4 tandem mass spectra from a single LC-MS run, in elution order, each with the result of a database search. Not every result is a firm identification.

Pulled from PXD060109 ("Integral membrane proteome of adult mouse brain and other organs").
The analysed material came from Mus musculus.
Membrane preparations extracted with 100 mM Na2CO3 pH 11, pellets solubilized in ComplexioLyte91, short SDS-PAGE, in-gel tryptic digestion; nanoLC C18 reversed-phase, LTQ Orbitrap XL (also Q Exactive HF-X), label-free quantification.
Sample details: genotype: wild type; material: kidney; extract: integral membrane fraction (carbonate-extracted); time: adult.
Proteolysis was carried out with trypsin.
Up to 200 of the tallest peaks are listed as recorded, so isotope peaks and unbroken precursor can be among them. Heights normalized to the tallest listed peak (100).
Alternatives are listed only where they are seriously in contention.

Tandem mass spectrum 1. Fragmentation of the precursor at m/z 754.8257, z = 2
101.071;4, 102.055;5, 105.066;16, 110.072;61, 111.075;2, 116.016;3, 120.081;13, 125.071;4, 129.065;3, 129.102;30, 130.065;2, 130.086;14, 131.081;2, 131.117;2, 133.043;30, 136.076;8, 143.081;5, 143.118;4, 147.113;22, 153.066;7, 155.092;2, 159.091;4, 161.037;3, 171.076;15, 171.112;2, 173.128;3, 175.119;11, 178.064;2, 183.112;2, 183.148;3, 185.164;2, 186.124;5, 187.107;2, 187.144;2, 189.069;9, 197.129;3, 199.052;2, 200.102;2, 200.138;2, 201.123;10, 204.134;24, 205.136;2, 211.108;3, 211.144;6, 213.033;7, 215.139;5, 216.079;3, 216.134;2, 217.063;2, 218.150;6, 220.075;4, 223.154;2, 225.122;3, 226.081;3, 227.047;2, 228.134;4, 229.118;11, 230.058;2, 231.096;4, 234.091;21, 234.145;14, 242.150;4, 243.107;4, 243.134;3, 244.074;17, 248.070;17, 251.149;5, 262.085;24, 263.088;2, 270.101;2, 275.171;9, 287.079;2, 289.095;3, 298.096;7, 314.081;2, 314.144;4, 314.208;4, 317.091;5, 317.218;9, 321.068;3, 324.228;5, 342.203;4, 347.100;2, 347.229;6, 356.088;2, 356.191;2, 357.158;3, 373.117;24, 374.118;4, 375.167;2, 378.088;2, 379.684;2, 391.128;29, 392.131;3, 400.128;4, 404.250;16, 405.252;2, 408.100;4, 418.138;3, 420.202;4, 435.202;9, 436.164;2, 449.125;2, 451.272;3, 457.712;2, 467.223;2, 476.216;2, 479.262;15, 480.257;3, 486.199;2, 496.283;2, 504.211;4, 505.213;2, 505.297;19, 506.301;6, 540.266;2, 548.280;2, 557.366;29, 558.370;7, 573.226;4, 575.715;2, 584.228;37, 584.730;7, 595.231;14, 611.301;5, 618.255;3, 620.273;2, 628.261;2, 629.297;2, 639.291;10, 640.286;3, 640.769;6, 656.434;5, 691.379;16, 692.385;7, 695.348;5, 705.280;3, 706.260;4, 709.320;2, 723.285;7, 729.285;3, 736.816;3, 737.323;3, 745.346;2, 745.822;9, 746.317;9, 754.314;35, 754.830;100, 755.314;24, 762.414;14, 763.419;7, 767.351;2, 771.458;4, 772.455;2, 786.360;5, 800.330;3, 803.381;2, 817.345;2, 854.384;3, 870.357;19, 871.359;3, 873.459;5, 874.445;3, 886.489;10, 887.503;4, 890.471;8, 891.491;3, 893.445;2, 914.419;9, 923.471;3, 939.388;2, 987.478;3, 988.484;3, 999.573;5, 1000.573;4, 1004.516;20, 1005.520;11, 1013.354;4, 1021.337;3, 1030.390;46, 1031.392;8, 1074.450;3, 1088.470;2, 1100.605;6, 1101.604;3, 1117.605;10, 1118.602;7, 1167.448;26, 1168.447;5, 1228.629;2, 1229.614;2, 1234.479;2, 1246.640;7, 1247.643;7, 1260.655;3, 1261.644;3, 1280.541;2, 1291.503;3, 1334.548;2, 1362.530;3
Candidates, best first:
1. [Formyl]-SLLHC[Carbamidomethyl]FQC[Carbamidomethyl]C[Carbamidomethyl]GAK | 80%
2. S[Formyl]LLHC[Carbamidomethyl]FQC[Carbamidomethyl]C[Carbamidomethyl]GAK | 5%
The fragments leave the site open.
Assigned peaks under the best match: 101.071 is Imm-Q, 110.072 is Imm-H, 111.075 is Imm-H 13C, 120.081 is Imm-F, 129.102 is y1-H2O, 130.086 is y1-NH3, 133.043 is Imm-C(cam), 147.113 is y1, 200.138 is y2-H2O, 201.123 is a2, 211.108 is b2-H2O, 218.150 is y2, 229.118 is b2, 275.171 is y3, 289.095 is int C[Carbamidomethyl]GA, 314.208 is a3, 342.203 is b3, 378.088 is int C[Carbamidomethyl]C[Carbamidomethyl]G, 435.202 is y4, 436.164 is int C[Carbamidomethyl]FQ, 449.125 is int QC[Carbamidomethyl]C[Carbamidomethyl], 457.712 is b7++, 479.262 is b4, 573.226 is int HC[Carbamidomethyl]FQ, 575.715 is y9-NH3++, 584.228 is y9++, 584.730 is y9++ 13C, 595.231 is y5, 611.301 is a5, 639.291 is b5, 640.769 is y10++, 706.260 is y6-NH3, 723.285 is y6, 745.822 is parent-H2O++, 746.317 is parent-H2O++ 13C, 754.830 is parent++, 786.360 is b6, 870.357 is y7, 871.359 is y7 13C, 914.419 is b7, 1013.354 is y8-NH3, 1030.390 is y8, 1031.392 is y8 13C, 1074.450 is b8, 1167.448 is y9, 1168.447 is y9 13C, 1234.479 is b9, 1280.541 is y10, 1291.503 is b10, 1334.548 is a11, 1362.530 is b11

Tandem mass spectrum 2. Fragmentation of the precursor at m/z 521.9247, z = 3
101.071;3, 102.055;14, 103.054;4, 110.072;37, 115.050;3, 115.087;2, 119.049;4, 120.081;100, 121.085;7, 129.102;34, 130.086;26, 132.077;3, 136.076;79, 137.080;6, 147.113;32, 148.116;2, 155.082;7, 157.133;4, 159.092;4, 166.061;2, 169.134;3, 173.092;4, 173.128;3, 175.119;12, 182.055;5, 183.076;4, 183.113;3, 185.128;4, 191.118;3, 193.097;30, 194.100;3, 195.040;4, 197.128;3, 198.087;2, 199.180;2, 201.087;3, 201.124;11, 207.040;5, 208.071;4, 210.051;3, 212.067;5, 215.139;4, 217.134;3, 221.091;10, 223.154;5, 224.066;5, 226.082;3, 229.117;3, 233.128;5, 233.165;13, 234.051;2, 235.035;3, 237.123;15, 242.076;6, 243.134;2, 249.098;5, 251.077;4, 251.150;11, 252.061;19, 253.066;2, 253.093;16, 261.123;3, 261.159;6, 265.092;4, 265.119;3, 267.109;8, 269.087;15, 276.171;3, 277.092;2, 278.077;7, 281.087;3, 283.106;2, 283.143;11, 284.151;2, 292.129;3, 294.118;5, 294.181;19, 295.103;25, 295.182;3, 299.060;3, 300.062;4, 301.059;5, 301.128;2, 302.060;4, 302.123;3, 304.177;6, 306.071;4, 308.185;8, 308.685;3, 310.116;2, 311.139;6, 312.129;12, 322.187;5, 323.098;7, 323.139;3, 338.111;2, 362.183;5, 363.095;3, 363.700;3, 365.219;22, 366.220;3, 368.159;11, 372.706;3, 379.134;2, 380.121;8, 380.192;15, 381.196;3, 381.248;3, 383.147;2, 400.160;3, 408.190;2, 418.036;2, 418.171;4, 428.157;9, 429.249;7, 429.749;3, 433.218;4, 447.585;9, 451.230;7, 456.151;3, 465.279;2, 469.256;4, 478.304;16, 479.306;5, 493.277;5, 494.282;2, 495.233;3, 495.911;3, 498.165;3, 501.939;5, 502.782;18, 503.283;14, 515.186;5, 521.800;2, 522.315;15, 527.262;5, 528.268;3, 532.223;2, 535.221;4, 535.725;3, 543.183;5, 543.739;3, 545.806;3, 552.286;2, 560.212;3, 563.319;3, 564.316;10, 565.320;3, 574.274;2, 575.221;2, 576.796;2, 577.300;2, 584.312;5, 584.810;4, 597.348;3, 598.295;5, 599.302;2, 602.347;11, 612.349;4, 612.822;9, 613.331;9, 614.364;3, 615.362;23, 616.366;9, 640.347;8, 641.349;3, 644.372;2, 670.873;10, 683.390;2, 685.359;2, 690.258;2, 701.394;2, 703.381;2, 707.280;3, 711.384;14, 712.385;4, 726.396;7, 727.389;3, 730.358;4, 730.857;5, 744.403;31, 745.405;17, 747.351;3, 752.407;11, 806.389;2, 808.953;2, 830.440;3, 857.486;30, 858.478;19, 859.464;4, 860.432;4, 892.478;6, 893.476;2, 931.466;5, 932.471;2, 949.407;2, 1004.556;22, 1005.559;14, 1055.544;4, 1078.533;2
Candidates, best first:
1. NN[Ammonia-loss]GAGYFLEHLAFK | 35%
2. N[Ammonia-loss]NGAGYFLEHLAFK | 35%
The fragments leave the site open.
Assigned peaks under the best match: 102.055 is Imm-E, 110.072 is Imm-H, 120.081 is Imm-F, 121.085 is Imm-F 13C, 129.102 is y1-H2O, 130.086 is y1-NH3, 136.076 is Imm-Y, 137.080 is Imm-Y 13C, 147.113 is y1, 148.116 is y1 13C, 157.133 is int LA-CO, 183.113 is y3++, 185.128 is int LA, 193.097 is int GY-CO, 194.100 is int GY-CO 13C, 195.040 is b2-NH3, 212.067 is b2, 215.139 is int LE-CO, 221.091 is int GY, 223.154 is int HL-CO, 226.082 is int N[Ammonia-loss]GA, 233.165 is int FL-CO, 243.134 is int LE, 249.098 is int EH-H2O, 251.077 is b3-H2O, 251.150 is int HL, 252.061 is b3-NH3, 253.066 is b3-NH3 13C, 261.159 is int FL, 267.109 is int EH, 269.087 is b3, 276.171 is y2-H2O, 283.106 is int N[Ammonia-loss]GAG, 283.143 is int YF-CO, 292.129 is int AGY, 294.181 is y2, 295.182 is y2 13C, 308.185 is y5++, 308.685 is y5++ 13C, 311.139 is int YF, 322.187 is int HLA, 323.098 is b4-NH3, 362.183 is int LEH-H2O, 363.700 is y6-H2O++, 365.219 is y3, 366.220 is y3 13C, 368.159 is int GYF, 372.706 is y6++, 379.134 is b5-H2O, 380.121 is b5-NH3, 380.192 is int LEH, 381.196 is int LEH 13C, 429.249 is y7++, 429.749 is y7++ 13C, 451.230 is int EHLA, 469.256 is int HLAF, 478.304 is y4, 479.306 is y4 13C, 493.277 is int LEHL, 494.282 is int LEHL 13C, 502.782 is y8++, 503.283 is y8++ 13C, 527.262 is int FLEH, 528.268 is int FLEH 13C, 535.221 is b10-NH3++, 535.725 is b10-NH3++ 13C, 543.183 is b6-NH3, 543.739 is b10++, 560.212 is b6, 584.312 is y9++, 584.810 is y9++ 13C, 612.822 is y10++, 615.362 is y5, 616.366 is y5 13C, 690.258 is b7-NH3, 707.280 is b7, 726.396 is y6-H2O, 744.403 is y6, 745.405 is y6 13C, 857.486 is y7, 949.407 is b9, 1004.556 is y8, 1005.559 is y8 13C

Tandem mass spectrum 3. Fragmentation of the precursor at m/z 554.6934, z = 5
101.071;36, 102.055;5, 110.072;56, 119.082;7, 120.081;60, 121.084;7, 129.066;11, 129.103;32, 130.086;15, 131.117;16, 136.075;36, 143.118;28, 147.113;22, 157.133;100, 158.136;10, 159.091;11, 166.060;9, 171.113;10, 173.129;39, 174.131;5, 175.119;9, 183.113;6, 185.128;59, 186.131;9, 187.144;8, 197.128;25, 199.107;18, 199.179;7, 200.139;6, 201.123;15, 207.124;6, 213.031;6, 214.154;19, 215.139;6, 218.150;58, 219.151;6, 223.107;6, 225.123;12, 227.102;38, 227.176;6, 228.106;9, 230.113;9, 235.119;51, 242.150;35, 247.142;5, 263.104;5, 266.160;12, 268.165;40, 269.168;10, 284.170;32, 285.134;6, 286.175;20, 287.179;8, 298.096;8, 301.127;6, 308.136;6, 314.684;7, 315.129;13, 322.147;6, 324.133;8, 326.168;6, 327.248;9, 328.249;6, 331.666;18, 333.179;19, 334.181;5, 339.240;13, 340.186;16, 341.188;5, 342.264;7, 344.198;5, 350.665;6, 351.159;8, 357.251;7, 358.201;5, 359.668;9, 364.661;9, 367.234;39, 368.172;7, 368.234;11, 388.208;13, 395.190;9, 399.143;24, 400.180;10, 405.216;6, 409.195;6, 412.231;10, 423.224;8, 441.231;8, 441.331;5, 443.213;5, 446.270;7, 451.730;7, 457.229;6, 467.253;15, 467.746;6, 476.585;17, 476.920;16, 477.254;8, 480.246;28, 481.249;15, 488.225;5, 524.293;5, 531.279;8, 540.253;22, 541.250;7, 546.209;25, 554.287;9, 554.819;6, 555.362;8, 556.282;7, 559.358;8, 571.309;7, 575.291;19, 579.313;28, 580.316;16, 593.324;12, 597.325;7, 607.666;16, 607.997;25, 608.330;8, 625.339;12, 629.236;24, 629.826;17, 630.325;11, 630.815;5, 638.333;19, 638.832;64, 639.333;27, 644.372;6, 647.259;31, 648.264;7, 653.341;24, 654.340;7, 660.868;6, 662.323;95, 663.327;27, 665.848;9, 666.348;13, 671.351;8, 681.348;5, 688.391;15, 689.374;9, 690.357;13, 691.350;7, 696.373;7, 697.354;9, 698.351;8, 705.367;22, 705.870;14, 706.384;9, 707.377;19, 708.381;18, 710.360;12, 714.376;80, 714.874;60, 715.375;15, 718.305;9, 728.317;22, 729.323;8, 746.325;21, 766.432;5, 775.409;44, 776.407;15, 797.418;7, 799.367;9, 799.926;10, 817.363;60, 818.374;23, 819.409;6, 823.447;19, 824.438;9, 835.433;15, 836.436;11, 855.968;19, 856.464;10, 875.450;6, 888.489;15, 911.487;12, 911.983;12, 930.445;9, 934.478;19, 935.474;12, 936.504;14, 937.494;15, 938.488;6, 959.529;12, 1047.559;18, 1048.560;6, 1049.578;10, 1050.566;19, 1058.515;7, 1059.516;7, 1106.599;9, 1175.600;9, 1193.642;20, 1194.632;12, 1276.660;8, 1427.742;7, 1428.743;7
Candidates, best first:
1. TC[Carbamidomethyl]HFTVALQLGIPHSFALISYQHK via the M+1 peak | 99%
Explained intensity: 41%; Bond coverage: 19 of 23
Assigned peaks: 101.071 is Imm-Q, 110.072 is Imm-H, 120.081 is Imm-F, 121.084 is Imm-F 13C, 129.103 is y1-H2O, 130.086 is y1-NH3, 136.075 is Imm-Y, 147.113 is y1, 266.160 is y2-H2O, 268.165 is int GIP, 269.168 is int GIP 13C, 284.170 is y2, 315.129 is b5-H2O++, 324.133 is b5++, 331.666 is y5++, 364.661 is b6-H2O++, 388.208 is y6++, 399.143 is b3, 400.180 is b7-H2O++, 412.231 is y3, 476.585 is y12+++, 476.920 is y12+++ 13C, 477.254 is y12+++ 13C2, 540.253 is int PHSFA, 546.209 is b4, 575.291 is y4, 597.325 is y10++, 647.259 is b5, 648.264 is b5 13C, 653.341 is int PHSFAL, 654.340 is int PHSFAL 13C, 662.323 is y5, 663.327 is y5 13C, 665.848 is y11++, 666.348 is y11++ 13C, 671.351 is b12++, 705.367 is y12-H2O++, 705.870 is y12-H2O++ 13C, 714.376 is y12++, 714.874 is y12++ 13C, 715.375 is y12++ 13C2, 728.317 is b6-H2O, 729.323 is b6-H2O 13C, 746.325 is b6, 775.409 is y6, 776.407 is y6 13C, 817.363 is b7, 855.968 is y15++, 856.464 is y15++ 13C, 888.489 is y7, 911.487 is y16-NH3++, 911.983 is y16-NH3++ 13C, 930.445 is b8, 959.529 is y8, 1058.515 is b9, 1059.516 is b9 13C, 1106.599 is y9, 1427.742 is y12, 1428.743 is y12 13C

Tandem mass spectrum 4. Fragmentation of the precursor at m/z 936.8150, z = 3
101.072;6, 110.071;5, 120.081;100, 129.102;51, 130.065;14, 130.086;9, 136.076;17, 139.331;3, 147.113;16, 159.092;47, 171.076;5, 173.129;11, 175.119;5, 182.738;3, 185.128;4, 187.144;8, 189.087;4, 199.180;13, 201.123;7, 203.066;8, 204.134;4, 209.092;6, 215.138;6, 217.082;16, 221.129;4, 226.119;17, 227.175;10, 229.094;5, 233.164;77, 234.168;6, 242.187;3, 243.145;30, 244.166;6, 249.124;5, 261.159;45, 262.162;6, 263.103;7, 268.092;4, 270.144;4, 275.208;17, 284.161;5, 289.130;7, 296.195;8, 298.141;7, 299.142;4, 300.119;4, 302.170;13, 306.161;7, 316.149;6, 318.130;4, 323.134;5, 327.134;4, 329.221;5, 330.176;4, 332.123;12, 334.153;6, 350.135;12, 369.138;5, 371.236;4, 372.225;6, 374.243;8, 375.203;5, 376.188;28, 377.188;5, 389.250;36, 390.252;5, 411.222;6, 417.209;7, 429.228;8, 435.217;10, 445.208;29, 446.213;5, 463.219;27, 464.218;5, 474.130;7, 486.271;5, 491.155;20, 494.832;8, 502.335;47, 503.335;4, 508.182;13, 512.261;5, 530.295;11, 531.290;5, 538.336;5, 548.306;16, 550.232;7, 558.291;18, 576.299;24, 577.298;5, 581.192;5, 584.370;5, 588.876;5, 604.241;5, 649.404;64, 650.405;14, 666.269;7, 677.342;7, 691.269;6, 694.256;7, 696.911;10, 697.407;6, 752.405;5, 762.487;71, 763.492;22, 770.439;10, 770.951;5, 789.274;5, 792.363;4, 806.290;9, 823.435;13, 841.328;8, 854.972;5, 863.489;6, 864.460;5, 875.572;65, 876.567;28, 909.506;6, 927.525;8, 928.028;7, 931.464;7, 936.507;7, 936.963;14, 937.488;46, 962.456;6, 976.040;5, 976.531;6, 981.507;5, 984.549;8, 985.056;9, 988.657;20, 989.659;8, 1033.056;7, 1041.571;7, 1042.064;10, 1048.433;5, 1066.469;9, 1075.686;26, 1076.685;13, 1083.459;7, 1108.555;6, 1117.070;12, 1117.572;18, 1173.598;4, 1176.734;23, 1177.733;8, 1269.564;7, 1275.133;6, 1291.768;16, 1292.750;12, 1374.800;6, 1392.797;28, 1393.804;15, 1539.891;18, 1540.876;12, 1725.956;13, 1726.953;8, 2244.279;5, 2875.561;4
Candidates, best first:
1. LFDSIC[Trioxidation]NNKWFTDTSIILFLNKK | 90%
Explained intensity: 75%; Bond coverage: 21 of 22
Assigned peaks: 120.081 is Imm-F, 129.102 is y1-H2O, 130.086 is y1-NH3, 147.113 is y1, 159.092 is Imm-W, 171.076 is int TS-H2O, 173.129 is int SI-CO, 189.087 is int TS, 199.180 is int II-CO, 201.123 is int SI, 203.066 is int DS, 217.082 is int TD, 221.129 is int FT-CO, 227.175 is int II, 229.094 is int NN, 233.164 is a2, 234.168 is a2 13C, 243.145 is b2-H2O, 249.124 is int FT, 261.159 is b2, 262.162 is b2 13C, 263.103 is int FD, 275.208 is y2, 284.161 is int TSI-H2O, 298.141 is int DSI-H2O, 300.119 is int TDT-H2O, 302.170 is int TSI, 306.161 is int WF-CO, 316.149 is int DSI, 318.130 is int TDT, 332.123 is int FDS-H2O, 334.153 is int WF, 350.135 is int FDS, 372.225 is y3-NH3, 374.243 is int ILF, 375.203 is int FLN, 376.188 is b3, 377.188 is b3 13C, 389.250 is y3, 390.252 is y3 13C, 445.208 is b4-H2O, 446.213 is b4-H2O 13C, 463.219 is b4, 464.218 is b4 13C, 494.832 is y8++, 502.335 is y4, 503.335 is y4 13C, 508.182 is int C[Trioxidation]NNK, 548.306 is a5, 550.232 is int WFTD, 558.291 is b5-H2O, 576.299 is b5, 577.298 is b5 13C, 588.876 is y10++, 649.404 is y5, 650.405 is y5 13C, 696.911 is y12++, 697.407 is y12++ 13C, 762.487 is y6, 763.492 is y6 13C, 770.439 is y13++, 854.972 is y14-NH3++, 863.489 is y14++, 875.572 is y7, 876.567 is y7 13C, 927.525 is y15++, 928.028 is y15++ 13C, 976.040 is y16-NH3++, 984.549 is y16++, 985.056 is y16++ 13C, 988.657 is y8, 989.659 is y8 13C, 1033.056 is y17-NH3++, 1041.571 is y17++, 1042.064 is y17++ 13C, 1075.686 is y9, 1076.685 is y9 13C, 1108.555 is y18-NH3++, 1117.070 is y18++, 1117.572 is y18++ 13C, 1173.598 is y19++, 1176.734 is y10, 1177.733 is y10 13C, 1269.564 is b10, 1291.768 is y11, 1374.800 is y12-H2O, 1392.797 is y12, 1393.804 is y12 13C, 1539.891 is y13, 1725.956 is y14, 1726.953 is y14 13C